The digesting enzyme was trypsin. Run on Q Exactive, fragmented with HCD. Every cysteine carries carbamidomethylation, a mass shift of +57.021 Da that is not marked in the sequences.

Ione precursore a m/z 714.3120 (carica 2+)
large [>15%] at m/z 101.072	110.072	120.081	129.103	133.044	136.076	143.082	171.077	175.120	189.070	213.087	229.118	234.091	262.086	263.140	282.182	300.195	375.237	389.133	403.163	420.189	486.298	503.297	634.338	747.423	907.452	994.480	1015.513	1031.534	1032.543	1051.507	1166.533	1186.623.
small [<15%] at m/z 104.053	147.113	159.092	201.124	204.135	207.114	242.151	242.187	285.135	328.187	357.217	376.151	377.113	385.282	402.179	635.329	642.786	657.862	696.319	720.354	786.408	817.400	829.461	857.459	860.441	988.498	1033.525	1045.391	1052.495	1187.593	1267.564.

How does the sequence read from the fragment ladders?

Since the precursor at m/z 714.3120 has charge 2+, its neutral mass is 1426.609 Da.

Starting from water plus a proton (19.018), the y series reads from the C-terminus:
y1 175.120: +156.102 = R
y3 375.237: +200.117 = a gap that could be L/I + S, or T + V
y4 503.297: +128.060 = Q
y5 634.338: +131.041 = M
y6 747.423: +113.085 = L/I
y7 907.452: +160.029 = C(+57.02)
y8 994.480: +87.028 = S
y9 1051.507: +57.027 = G
y10 1166.533: +115.026 = D
What is left from the last y ion to MH+: 261.08 = a gap that could be C(+57.02) + T, or M(+15.99) + N

We read the b series from the N-terminus, starting from a proton (1.007):
b2 262.086: +261.079 = a gap that could be C(+57.02) + T, or M(+15.99) + N
b3 377.113: +115.027 = D

Putting the steps together: {261.079}DGSCLMQ{200.117}R. This is not a full sequence. Each L may be isoleucine.

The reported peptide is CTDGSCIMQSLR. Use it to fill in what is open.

Gap 261.079 -> C[Carbamidomethyl]T (261.078)
Gap 200.117 -> SL (200.116)
Total: 1426.600 Da calculated, 1426.609 Da from the precursor.

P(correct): 99%
Ions assigned:
* 175.12 = y1+
* 375.24 = y3+
* 503.30 = y4+
* 634.34 = y5+
* 747.42 = y6+
* 907.45 = y7+
* 994.48 = y8+
* 1051.51 = y9+
* 1166.53 = y10+
* 262.09 = b2+
* 377.11 = b3+
* 133.04 = a1+
* 234.09 = a2+
* 101.07 = Q immonium
* 104.05 = M immonium